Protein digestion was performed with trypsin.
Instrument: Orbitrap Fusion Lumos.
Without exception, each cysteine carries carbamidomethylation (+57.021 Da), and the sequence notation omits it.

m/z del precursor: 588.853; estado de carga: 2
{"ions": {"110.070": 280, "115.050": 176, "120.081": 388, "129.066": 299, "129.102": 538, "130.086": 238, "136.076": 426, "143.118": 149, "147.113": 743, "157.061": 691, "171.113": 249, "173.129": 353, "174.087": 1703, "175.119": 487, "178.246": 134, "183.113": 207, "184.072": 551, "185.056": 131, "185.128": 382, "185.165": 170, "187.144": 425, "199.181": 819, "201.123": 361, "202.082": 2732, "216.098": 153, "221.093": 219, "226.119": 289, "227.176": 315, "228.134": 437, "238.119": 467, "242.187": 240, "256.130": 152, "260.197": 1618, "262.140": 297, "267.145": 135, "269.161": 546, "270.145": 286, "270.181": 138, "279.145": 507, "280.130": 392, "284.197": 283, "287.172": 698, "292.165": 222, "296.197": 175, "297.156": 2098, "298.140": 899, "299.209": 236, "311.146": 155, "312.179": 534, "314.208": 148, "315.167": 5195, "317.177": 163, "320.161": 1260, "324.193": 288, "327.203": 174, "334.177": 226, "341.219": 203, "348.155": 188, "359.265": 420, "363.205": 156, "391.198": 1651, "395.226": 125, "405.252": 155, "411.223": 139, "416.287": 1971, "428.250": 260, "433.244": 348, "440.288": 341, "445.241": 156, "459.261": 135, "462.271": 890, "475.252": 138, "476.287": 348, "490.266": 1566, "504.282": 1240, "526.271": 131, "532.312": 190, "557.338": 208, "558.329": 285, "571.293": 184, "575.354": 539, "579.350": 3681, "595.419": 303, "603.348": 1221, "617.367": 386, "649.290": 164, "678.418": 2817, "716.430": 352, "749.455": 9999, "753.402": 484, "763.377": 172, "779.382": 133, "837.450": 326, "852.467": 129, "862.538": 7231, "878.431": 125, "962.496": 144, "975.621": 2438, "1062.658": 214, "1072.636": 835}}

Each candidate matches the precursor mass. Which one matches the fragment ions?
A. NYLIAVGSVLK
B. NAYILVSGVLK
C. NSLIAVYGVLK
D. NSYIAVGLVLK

C
Compare the matched b and y ions: 6 for A, 5 for B, 13 for C and 6 for D.

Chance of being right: 99%
Explained peaks:
y1	147.113
y2	260.197
y3	359.265
y4	416.287
y5	579.350
y6	678.418
y7	749.455
y8	862.538
y9	975.621
y10	1062.658
b2	202.082
b3	315.167
b4	428.250
y1-18	129.102
y1-17	130.086
y2-18	242.187
b2-18	184.072
b2-17	185.056
b3-18	297.156
b3-17	298.140
b4-17	411.223
a2	174.087
a3	287.172
int. AV-28	143.118
int. AV	171.113
int. SL-28	173.129
int. SL-18	183.113
int. IA	185.128
int. LI-28	199.181
int. SL	201.123
int. YG	221.093
int. LI	227.176
int. GVL	270.181
int. IAV	284.197
int. SLI-18	296.197
int. SLI	314.208
int. VYG	320.161
int. AVY	334.177
int. AVYG	391.198
int. YGVL	433.244
imm. Y	136.076